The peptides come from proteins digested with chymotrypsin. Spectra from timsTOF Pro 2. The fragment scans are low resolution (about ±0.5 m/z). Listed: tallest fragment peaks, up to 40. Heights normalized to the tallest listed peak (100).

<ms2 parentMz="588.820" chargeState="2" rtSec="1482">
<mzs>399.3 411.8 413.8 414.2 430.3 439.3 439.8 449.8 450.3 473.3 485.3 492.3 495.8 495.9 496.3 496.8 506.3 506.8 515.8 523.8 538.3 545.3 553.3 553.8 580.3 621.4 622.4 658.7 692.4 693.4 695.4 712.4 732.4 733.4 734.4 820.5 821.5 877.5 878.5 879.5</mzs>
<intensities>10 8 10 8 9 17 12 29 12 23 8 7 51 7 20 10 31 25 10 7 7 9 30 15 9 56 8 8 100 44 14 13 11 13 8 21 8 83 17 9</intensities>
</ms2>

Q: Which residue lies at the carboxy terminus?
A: F (phenylalanine).

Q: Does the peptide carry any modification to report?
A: No, none to report.

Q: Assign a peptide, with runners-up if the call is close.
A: ADLGKAARDIF (0.99)

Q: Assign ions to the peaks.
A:
439.3  y(8) 2+
485.3  b(5)
495.8  y(9) 2+
506.3  b(10) 2+
538.3  b(6)-H2O
553.3  y(10) 2+
621.4  y(5)
622.4  y(5) 13C
692.4  y(6)
693.4  y(6) 13C
820.5  y(7)
821.5  y(7) 13C
877.5  y(8)
878.5  y(8) 13C